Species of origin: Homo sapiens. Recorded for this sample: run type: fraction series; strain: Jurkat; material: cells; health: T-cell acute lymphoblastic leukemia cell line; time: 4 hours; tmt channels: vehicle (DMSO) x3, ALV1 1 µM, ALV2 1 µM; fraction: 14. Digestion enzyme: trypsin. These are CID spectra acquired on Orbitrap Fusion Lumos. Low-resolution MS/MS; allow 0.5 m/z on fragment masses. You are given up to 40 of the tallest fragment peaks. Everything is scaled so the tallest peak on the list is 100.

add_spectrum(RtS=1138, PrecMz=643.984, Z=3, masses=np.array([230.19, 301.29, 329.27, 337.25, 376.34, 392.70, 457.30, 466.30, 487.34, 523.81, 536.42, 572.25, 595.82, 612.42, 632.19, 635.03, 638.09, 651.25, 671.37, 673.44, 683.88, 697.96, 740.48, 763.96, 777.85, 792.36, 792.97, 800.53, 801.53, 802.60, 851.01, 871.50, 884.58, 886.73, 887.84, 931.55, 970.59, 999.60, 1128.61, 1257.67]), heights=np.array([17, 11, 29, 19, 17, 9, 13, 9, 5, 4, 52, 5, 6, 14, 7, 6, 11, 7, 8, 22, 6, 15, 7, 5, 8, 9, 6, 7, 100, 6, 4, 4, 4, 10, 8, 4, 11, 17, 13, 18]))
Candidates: {"(+229.16)-VPGEQGSDEEHC(+57.02)K(+229.16)": 0.99}
Backbone bonds with an ion: 9 of 12; Source protein: Protein timeless homolog (TIMELESS, Q9UNS1); Protein positions: 1115-1127; Order taken from the database: P2-E4, G6-S7
Fragment annotation: 376.34 = y1, 536.42 = y2, 673.44 = y3, 337.25 = y3 2+, 931.55 = y5, 466.30 = y5 2+, 523.81 = y6 2+, 595.82 = y8 2+, 801.53 = y12 2+, 329.27 = b1, 612.42 = b4, 740.48 = b5, 884.58 = b7, 999.60 = b8, 1128.61 = b9, 1257.67 = b10, 697.96 = b11 2+, 777.85 = b12 2+, 792.36 = y12-H2O 2+, 301.29 = a1, 638.09 = precursor-H2O 3+